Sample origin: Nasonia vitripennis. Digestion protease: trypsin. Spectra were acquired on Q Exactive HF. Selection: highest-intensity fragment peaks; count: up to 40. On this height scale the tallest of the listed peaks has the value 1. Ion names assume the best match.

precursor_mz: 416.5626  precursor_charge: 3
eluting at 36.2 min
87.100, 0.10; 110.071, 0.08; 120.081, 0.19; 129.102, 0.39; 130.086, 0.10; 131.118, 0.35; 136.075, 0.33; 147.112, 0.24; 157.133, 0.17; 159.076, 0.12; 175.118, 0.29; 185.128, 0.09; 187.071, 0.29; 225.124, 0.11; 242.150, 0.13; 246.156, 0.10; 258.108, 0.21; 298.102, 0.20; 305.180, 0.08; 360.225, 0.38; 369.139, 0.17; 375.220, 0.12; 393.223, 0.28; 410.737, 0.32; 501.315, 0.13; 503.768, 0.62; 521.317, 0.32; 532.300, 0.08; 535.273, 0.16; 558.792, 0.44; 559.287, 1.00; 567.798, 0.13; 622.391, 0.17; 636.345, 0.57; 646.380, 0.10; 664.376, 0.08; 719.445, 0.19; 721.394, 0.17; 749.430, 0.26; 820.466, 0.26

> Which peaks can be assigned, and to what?
  120.081 immonium F
  157.133 int AL-28
  159.076 int GE-28
  175.118 y1
  185.128 int AL
  187.071 int GE
  225.124 b2-17
  242.150 b2
  246.156 y2
  258.108 int GEA
  375.220 y6^2
  393.223 y3
  410.737 y7^2
  503.768 y9^2
  521.317 y4
  558.792 y10-18^2
  559.287 y10-17^2
  567.798 y10^2
  636.345 y5
  749.430 y6
  820.466 y7

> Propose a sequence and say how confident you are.
IQGEALDKFAR
Estimated confidence: 0.99

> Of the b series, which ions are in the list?
b2.

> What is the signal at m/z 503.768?
The peak at m/z 503.768 belongs to y9^2, i.e. the last 9 residues (GEALDKFAR), charge 2+.